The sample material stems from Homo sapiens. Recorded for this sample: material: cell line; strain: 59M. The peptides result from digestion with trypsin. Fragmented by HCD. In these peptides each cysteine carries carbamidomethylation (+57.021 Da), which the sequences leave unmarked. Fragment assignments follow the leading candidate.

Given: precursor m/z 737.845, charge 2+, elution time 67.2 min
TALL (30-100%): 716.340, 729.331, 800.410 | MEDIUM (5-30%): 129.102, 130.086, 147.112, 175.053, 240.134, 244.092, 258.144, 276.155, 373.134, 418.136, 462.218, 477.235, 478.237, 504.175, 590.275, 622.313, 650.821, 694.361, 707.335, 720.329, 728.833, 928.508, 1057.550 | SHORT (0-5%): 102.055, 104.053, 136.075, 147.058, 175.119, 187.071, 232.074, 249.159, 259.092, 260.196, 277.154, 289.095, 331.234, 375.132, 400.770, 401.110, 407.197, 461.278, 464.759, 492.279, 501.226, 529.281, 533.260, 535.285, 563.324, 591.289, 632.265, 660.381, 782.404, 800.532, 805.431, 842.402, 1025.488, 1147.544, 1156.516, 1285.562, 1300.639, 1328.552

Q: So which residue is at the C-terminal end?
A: It is lysine (K).

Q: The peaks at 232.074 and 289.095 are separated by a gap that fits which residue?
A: With a residue mass of 57.021, glycine (G) matches the gap of 57.021.

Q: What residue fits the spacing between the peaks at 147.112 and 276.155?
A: The spacing of 129.043 matches glutamate (E), whose residue mass is 129.043.

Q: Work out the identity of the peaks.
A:
147.112: y1
276.155: y2
462.218: y4
533.260: y5
590.275: y6
800.410: y8
928.508: y9
464.759: y9^2
1057.550: y10
529.281: y10^2
622.313: y12^2
1300.639: y13
650.821: y13^2
175.053: b1
232.074: b2
289.095: b3
418.136: b4
129.102: y1-H2O
130.086: y1-NH3
258.144: y2-H2O
782.404: y8-H2O
147.058: a1
728.833: p-H2O^2
729.331: p-NH3^2
187.071: internal-GE
244.092: internal-GGE
259.092: internal-EE
373.134: internal-GGEE
102.055: immonium E
104.053: immonium M

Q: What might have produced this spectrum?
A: (carb)-MGGEEKPIGAGEEK
Conf.: 0.99

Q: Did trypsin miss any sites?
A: Missed cleavages: none.

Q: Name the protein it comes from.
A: Threonine--tRNA ligase 1, cytoplasmic (TARS1, P26639), residues 13 to 26.